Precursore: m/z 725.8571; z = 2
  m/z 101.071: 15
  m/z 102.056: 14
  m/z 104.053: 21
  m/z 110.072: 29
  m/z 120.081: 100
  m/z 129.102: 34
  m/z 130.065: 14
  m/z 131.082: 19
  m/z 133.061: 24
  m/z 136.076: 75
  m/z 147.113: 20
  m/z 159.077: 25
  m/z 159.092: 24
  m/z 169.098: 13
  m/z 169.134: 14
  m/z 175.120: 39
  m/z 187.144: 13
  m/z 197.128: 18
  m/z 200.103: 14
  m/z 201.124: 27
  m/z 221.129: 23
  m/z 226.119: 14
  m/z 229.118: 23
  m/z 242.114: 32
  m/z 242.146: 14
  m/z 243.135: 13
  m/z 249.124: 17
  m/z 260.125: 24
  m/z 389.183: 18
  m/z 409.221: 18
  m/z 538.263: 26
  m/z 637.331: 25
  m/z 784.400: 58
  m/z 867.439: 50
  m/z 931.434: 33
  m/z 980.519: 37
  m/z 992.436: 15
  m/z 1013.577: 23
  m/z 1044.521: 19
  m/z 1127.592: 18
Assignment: SATFLM[+15.9949]FVEYAR
P(correct): 0.99
Modifications: oxidation on M6 | Formula: C67H99N15O19S | Theoretical neutral mass: 1449.6962 Da | Share of listed intensity explained: 70% | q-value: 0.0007 | Measured neutral mass: 1449.700 Da | Specificity: one end was not made by the enzyme
Ion assignments: imm(F) (120.081) | imm(Y) (136.076) | y6 (784.400) | y7-CH4SO (867.439) | y1 (175.120) | y8-CH4SO (980.519) | y7 (931.434) | b3-H2O (242.114) | int(VE-CO) (201.124) | y4 (538.263) | b2 (159.077) | y5 (637.331) | b3 (260.125) | int(TF-CO) (221.129) | int(VE) (229.118) | imm(M) (104.053) | y8 (1044.521) | a2 (131.082) | y9-CH4SO (1127.592) | b4-H2O (389.183) | y3 (409.221) | int(TF) (249.124) | imm(E) (102.056)

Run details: Proteolysis: trypsin. What were the spectra measured on? Q Exactive.